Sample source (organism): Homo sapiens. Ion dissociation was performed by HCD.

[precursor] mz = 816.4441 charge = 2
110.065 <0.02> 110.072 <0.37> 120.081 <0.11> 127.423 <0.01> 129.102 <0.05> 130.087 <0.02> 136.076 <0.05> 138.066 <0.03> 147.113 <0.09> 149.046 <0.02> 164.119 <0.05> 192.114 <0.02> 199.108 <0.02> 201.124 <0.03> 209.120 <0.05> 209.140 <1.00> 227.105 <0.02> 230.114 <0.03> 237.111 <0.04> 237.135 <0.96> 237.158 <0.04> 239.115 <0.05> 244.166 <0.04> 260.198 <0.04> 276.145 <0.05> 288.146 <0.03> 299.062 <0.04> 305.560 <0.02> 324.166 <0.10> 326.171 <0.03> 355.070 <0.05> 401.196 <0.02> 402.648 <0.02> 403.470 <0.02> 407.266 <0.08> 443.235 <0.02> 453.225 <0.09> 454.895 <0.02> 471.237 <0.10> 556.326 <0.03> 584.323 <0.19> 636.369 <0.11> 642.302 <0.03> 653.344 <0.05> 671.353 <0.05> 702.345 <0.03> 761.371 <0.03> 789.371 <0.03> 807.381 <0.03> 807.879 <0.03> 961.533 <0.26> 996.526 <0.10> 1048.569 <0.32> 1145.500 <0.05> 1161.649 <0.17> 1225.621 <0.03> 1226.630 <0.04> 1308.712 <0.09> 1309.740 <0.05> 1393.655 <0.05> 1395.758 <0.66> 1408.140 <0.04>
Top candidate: HVSFISPEVTQFIK (confidence 99%)
Modified residues: none
Formula: C77H118N18O21
Calculated monoisotopic mass: 1630.8719 Da
Mass error: +1.1 ppm
Matched intensity: 83%
Species: Homo sapiens
Neutral mass: 1630.874 Da
Interpreted peaks: 110.072 -> H immonium, 120.081 -> F immonium, 129.102 -> y1-H2O, 130.087 -> y1-NH3, 147.113 -> y1, 201.124 -> internal IS, 209.140 -> a2, 230.114 -> internal TQ, 237.135 -> b2, 260.198 -> y2, 324.166 -> b3, 326.171 -> internal PEV, 407.266 -> y3, 453.225 -> b4-H2O, 471.237 -> b4, 556.326 -> a5, 584.323 -> b5, 636.369 -> y5, 653.344 -> b6-H2O, 671.353 -> b6, 702.345 -> internal PEVTQF, 961.533 -> y8, 996.526 -> b9, 1048.569 -> y9, 1161.649 -> y10, 1225.621 -> b11, 1226.630 -> b11 13C, 1308.712 -> y11, 1395.758 -> y12